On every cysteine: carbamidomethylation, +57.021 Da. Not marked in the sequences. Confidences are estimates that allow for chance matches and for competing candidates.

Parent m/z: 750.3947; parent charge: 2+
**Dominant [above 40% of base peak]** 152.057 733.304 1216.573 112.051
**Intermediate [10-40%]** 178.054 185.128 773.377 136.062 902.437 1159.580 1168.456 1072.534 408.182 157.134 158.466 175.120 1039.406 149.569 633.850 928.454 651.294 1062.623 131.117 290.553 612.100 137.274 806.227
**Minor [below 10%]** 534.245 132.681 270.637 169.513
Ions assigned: 157.134 = a2, 175.120 = y1, 185.128 = b2, 773.377 = y7, 902.437 = y8, 1072.534 = y10, 1159.580 = y11, 1216.573 = y12
Peptide candidates:
  ALVGSGIEAQVNGER (secure, 99%)
Molecular formula: C62H106N20O23; Theoretical neutral mass: 1498.7740 Da; Precursor mass error: +0.6 ppm; Explained intensity: 30%; Source protein: Zinc/cadmium/lead-transporting P-type ATPase (zntA, P37617); Protein positions: 500-514; Order not fixed by the main ion series: A1-L2, G6-I7, A9-E14

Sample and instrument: The sample analysed here came from Escherichia coli. Minicells purified and lysed; anti-GFP pull-down of MS2-GFP-bound mRNA-protein complexes; on-bead trypsin digestion, C18 stage tips; nano-UPLC (Easy-nLC1000) 240-min gradient on Q Exactive Plus, HCD; MaxQuant/Perseus analysis. The sample: strain: chi1488 (minicell-producing); material: minicells (cell poles); extract: anti-GFP pull-down of MS2-GFP-bound RNA, on-bead tryptic digest. The peptides result from digestion with trypsin. Tandem mass spectra were obtained on Q Exactive Plus. Processing: isotope clusters collapsed and converted to charge 1; other peaks left as measured.